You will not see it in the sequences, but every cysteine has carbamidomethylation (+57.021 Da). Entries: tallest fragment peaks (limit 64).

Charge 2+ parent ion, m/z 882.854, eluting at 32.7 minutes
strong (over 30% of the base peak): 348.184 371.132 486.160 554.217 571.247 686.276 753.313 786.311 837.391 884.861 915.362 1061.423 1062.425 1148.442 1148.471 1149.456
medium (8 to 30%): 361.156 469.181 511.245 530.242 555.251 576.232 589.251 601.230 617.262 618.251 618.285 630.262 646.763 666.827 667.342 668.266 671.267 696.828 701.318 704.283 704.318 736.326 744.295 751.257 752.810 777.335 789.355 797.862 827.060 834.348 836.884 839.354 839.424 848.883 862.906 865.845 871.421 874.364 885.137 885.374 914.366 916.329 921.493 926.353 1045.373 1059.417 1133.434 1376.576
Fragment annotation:
m/z 348.184: y3 +SNK
m/z 511.245: y4 +Y
m/z 671.267: y5 +C
m/z 786.311: y6 +D
m/z 914.366: y7 +Q
m/z 1061.423: y8 +F
m/z 1148.471: y9 +S
m/z 1376.576: y11 +N[Deamidated]L
m/z 752.810: y12^2 +Q
m/z 617.262: b5
m/z 704.283: b6 +S
m/z 744.295: y12-17^2
m/z 371.132: b3-18
m/z 486.160: b4-18
m/z 686.276: b6-18
m/z 834.348: b7-17
m/z 361.156: a3
m/z 874.364: parent-17^2
m/z 1062.425: y8 isotope
Interpretation: EMQN[Deamidated]LSFQDCYSNK, 0.98
Bond coverage: 9 of 13; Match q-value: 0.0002

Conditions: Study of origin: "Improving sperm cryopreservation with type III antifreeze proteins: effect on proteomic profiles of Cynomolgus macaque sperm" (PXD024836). The sample: organism: Macaca fascicularis; material: sperm. Digested with trypsin. Source instrument: timsTOF Pro.